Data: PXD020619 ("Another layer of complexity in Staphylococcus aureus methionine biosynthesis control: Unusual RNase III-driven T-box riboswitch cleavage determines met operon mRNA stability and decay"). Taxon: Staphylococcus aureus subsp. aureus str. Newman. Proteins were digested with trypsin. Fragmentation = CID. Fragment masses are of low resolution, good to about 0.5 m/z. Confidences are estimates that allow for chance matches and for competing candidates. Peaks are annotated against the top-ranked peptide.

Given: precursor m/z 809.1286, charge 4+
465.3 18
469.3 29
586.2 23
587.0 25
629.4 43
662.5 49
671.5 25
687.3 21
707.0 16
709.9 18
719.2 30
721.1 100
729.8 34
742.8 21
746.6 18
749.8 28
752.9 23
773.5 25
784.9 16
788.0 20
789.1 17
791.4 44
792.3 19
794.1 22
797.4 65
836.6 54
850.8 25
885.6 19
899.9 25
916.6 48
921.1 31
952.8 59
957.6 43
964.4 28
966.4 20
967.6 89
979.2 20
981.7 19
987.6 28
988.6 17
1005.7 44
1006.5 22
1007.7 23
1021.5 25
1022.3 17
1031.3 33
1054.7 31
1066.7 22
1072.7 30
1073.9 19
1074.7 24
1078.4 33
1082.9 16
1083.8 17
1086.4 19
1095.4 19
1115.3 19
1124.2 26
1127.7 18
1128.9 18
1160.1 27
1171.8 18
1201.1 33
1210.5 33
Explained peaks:
469.3  y4
629.4  y5
916.6  y7
1074.7  y18^2
729.8  b14^2
794.1  b15^2
850.8  b16^2
899.9  b17^2
957.6  b18^2
1031.3  b19^2
1210.5  b22^2
797.4  y6-H2O
987.6  y8 or b9
1115.3  b20-H2O^2 or y19-H2O^2
1124.2  y19^2 or b20^2
Proposed sequence: VTDADFDSK[+8.0142]VESGVQLVDFWATWC[+57.0215]GPC[+57.0215]K[+8.0142]
Est. probability: 99%
Monoisotopic mass: 3232.4816 Da; Matched intensity: 27%; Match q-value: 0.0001; Protein match: Thioredoxin (trxA, P0A0K6); Residues: 6-33; Measured neutral mass: 3232.485 Da